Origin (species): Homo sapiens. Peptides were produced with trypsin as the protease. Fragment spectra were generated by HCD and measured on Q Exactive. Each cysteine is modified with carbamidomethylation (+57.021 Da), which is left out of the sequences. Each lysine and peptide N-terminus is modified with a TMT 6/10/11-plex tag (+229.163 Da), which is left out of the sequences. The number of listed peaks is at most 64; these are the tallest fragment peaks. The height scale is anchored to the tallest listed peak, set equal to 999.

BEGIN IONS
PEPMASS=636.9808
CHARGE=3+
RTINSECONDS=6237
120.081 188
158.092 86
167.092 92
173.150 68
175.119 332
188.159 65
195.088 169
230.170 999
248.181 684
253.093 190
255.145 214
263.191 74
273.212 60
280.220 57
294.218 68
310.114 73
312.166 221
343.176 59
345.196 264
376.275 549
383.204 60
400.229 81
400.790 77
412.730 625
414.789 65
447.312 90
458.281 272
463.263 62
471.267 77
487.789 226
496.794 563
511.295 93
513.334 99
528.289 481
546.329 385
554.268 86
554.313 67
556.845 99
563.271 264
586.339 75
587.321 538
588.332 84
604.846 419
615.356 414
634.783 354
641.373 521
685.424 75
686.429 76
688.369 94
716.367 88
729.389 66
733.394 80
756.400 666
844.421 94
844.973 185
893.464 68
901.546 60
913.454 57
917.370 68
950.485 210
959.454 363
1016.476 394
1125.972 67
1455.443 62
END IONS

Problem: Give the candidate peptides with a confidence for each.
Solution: DLEEQDGHDLGAAGPR 0.99

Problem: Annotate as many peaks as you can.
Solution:
158.092 y1-17
167.092 GH-28 internal
175.119 y1
195.088 GH internal
230.170 tag ion
253.093 HD internal
255.145 y2-17
310.114 DGH internal
312.166 y3-17
345.196 b1
383.204 y4-17
400.229 y4
458.281 b2
471.267 y5
528.289 y6
587.321 b3
634.783 b9^2
641.373 y7
688.369 a4
716.367 b4
756.400 y8
844.421 b5
893.464 y9
950.485 y10
959.454 b6
1016.476 b7

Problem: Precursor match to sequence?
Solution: Theoretical m/z 636.9798; mass error +1.5 ppm.

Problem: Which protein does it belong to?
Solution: Putative E3 ubiquitin-protein ligase UNKL (UNKL, Q9H9P5), residues 437 to 452.